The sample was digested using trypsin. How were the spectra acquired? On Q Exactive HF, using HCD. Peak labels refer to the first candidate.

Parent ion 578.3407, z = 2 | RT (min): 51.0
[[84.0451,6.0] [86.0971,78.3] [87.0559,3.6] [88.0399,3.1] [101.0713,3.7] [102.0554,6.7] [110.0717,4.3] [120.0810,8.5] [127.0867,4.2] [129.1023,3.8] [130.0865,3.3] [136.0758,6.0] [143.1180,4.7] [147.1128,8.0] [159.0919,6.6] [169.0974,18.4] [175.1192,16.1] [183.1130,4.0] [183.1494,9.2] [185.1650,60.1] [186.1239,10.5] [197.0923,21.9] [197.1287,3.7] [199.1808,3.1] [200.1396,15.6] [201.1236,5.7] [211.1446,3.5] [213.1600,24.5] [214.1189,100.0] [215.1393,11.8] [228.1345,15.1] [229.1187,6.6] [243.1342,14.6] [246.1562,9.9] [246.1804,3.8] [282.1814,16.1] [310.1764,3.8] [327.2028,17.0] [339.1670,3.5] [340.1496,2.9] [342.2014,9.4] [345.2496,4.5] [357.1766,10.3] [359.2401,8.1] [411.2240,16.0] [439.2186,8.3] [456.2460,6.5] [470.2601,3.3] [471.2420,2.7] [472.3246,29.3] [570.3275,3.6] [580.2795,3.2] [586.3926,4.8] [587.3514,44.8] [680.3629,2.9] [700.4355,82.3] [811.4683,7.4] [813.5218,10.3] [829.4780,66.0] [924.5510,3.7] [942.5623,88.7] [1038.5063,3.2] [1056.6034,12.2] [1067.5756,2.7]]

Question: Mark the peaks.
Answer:
175.1192,y1+
246.1562,y2+
359.2401,y3+
472.3246,y4+
587.3514,y5+
700.4355,y6+
829.4780,y7+
942.5623,y8+
1056.6034,y9+
214.1189,b2+
327.2028,b3+
456.2460,b4+
570.3275,y5-NH3+
811.4683,y7-H2O+
924.5510,y8-H2O+
197.0923,b2-NH3+
310.1764,b3-NH3+
439.2186,b4-NH3+
186.1239,a2+
200.1396,int. NL-CO
201.1236,int. ID-CO
215.1393,int. LE-CO
228.1345,int. NL
229.1187,int. ID
243.1342,int. LE
339.1670,int. NLE-H2O
357.1766,int. NLE
470.2601,int. NLEI
471.2420,int. LEID
84.0451,Imm-E-H2O
86.0971,Imm-L/I
87.0559,Imm-N
88.0399,Imm-D
102.0554,Imm-E

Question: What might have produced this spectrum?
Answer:
#1 VNLEIDLIAR (0.99)
Likely also present: LVELNLQVVK/2 at m/z 577.86, with y1+ 147.1128, b2+ 213.1600, y2+ 246.1804, b3+ 342.2014, y3+ 345.2496, y5+ 586.3926, y7+ 813.5218